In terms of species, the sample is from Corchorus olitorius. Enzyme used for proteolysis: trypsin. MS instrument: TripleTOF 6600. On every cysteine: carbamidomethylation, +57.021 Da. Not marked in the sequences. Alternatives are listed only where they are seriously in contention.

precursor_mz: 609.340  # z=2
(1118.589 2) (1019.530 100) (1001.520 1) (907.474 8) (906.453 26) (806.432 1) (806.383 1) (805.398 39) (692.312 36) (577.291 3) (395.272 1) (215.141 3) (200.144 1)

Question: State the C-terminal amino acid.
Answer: Lysine (K)

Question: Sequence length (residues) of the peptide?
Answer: 11 residues in total.

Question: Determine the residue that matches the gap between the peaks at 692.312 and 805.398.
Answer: A residue mass of 113.084, that of leucine or isoleucine (L/I), matches the observed gap of 113.086.

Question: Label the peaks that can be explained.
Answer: y5 = 577.291, y6 = 692.312, y7 = 805.398, y8 = 906.453, y9 = 1019.530, y10 = 1118.589, y9-H2O = 1001.520, b4-H2O = 395.272, internal LT = 215.141

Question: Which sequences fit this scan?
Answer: VVLTIDNQTSK
Posterior probability: 99%